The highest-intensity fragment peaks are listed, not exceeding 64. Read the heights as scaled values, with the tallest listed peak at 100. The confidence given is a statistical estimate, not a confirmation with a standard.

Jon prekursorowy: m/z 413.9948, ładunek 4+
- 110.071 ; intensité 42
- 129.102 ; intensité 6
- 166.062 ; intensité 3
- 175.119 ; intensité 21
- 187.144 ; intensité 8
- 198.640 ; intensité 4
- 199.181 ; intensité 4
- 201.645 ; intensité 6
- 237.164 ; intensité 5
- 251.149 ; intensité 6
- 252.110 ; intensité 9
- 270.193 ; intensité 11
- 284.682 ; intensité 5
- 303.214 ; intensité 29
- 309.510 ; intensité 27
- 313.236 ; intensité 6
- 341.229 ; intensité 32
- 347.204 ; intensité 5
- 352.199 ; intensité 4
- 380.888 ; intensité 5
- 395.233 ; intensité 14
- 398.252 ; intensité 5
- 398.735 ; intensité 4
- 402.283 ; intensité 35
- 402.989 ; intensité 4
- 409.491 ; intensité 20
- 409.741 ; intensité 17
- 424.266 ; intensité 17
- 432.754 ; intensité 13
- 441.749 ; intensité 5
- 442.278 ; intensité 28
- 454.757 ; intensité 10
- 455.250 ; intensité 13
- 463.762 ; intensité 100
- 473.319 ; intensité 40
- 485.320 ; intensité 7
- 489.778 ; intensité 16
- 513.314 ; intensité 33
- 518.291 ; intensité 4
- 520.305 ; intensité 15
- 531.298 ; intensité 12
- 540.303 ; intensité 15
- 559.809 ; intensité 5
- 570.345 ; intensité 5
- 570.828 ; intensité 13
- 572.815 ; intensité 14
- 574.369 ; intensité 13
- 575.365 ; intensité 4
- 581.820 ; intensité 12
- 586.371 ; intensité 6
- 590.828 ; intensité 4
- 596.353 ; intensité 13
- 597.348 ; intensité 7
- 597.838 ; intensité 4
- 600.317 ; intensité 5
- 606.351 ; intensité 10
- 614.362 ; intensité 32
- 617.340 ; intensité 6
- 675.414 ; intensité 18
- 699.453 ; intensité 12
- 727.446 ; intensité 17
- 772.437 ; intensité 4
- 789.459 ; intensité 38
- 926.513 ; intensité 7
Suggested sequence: RLATATIHNTTAVKR
Confidence in the match: very high
Next best: none
Calculated mass: 1651.9482 Da
Precursor mass error: +1.2 ppm
Share of listed intensity explained: 91%
Cleavages seen: 13 of 14
From protein: Large ribosomal subunit protein bL17 (rplQ, B2UL54)
Measured neutral mass: 1651.950 Da
Residues the ladder does not order: R1-L2
Assignments:
463.762,y8++
110.071,imm(H)
473.319,y4
789.459,y7
402.283,y3
513.314,b5
614.362,b6
341.229,b3
303.214,y2
442.278,b4
309.510,y8+++
175.119,y1
409.491,parent-H2O++++
675.414,y6
424.266,b4-H2O
727.446,b7
409.741,parent-NH3++++
489.778,b9++
520.305,y9++
540.303,b10++
395.233,y7++
596.353,b6-H2O
570.828,y10++
574.369,y5
455.250,y8-NH3++
432.754,b8++
531.298,b10-H2O++
581.820,b11-H2O++
699.453,a7
270.193,b2
606.351,y11++
454.757,y8-H2O++
252.110,internal-HN
926.513,y8
597.348,y11-H2O++
485.320,a5
586.371,a6
313.236,a3
251.149,internal-IH
201.645,y3++
617.340,b12-H2O++
380.888,y10+++
237.164,y4++
347.204,y9+++
590.828,b11++
352.199,internal-TIH
597.838,y11-NH3++
772.437,y7-NH3

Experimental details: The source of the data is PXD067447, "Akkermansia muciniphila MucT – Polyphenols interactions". Species sampled: Akkermansia muciniphila ATCC BAA-835. Sample details: strain: MucT (ATCC BAA-835); material: cells; medium: basal medium; treatment: vehicle control; time: 12 h. The peptides result from digestion with trypsin. The peptide ions were fragmented by HCD; the mass spectrometer was Orbitrap Exploris 480.